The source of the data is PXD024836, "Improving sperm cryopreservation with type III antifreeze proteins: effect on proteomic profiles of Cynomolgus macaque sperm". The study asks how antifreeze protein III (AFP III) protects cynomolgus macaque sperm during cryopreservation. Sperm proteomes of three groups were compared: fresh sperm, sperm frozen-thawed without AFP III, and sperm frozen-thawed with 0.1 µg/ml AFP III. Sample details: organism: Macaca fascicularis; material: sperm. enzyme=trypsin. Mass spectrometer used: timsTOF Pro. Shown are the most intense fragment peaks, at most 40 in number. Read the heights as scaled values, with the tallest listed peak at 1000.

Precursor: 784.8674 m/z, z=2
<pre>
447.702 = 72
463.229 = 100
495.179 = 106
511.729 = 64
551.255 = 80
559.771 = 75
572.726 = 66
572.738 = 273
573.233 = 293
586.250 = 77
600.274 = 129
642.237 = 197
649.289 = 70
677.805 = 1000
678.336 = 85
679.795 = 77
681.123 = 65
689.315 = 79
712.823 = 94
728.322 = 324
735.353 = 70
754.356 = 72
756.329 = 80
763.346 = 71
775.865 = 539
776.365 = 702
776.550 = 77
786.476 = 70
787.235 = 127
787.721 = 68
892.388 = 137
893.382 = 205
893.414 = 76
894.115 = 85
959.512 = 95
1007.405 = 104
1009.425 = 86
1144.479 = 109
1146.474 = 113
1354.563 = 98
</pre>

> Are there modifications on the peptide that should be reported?
Yes: carbamidomethylation on C10 and carbamidomethylation on C11.

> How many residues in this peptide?
12 residues.

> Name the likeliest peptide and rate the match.
1) LTPIHDHIFC(cam)C(cam)R, 99%

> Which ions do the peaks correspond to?
- 463.229: internal PIHD
- 495.179: y3
- 572.738: y8 2+
- 642.237: y4
- 677.805: y10 2+
- 728.322: y11 2+
- 775.865: precursor-H2O 2+
- 776.365: precursor-NH3 2+
- 892.388: y6
- 1007.405: y7
- 1144.479: y8

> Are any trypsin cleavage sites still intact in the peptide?
Zero missed sites.

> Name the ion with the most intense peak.
For m/z 677.805, the assignment is y10 2+: the last 10 residues (PIHDHIFCCR), charge 2+.

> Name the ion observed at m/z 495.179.
m/z 495.179 is y3: the last 3 residues (CCR), charge 1+.

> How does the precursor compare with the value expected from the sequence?
Error -11.8 ppm vs. calculated m/z 784.8767.